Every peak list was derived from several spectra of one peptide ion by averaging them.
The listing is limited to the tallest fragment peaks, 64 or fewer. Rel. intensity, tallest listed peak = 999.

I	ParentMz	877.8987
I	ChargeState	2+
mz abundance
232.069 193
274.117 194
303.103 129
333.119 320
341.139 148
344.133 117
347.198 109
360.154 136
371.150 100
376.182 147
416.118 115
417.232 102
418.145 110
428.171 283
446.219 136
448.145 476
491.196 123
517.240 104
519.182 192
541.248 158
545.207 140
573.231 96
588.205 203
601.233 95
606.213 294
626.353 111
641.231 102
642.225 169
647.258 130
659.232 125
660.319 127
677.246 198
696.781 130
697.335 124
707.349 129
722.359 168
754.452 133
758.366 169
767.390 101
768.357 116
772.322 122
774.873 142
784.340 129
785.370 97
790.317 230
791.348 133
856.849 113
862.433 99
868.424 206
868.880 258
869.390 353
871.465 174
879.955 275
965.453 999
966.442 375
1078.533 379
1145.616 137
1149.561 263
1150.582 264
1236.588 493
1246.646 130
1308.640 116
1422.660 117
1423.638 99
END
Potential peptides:
1. C[+57.0215]ATDASALGDAEEVFAK, 0.99
Modifications: carbamidomethylation on C1
Elemental formula: C73H115N19O29S
Theoretical neutral mass: 1753.7829 Da
Intensity explained: 53%
Backbone bonds with an ion: 8 of 16
Order not shown by the fragments: C1-A2, G9-A11, E12-K17
Annotation: y9 at 965.453, y12 at 1236.588, b4 at 448.145, y10 at 1078.533, y9 isotope at 966.442, precursor-NH3++ at 869.390, b3 at 333.119, b6 at 606.213, y11 isotope at 1150.582, y11 at 1149.561, precursor-H2O++ at 868.880, b8 at 790.317, b6-H2O at 588.205, b7 at 677.246, b2 at 232.069, b5 at 519.182, y6 at 722.359, int. EVF at 376.182, b7-H2O at 659.232, b8-H2O at 772.322, y14 at 1422.660, y3-H2O at 347.198

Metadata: The biological material was derived from Zea mays. Fragmentation was done with CID.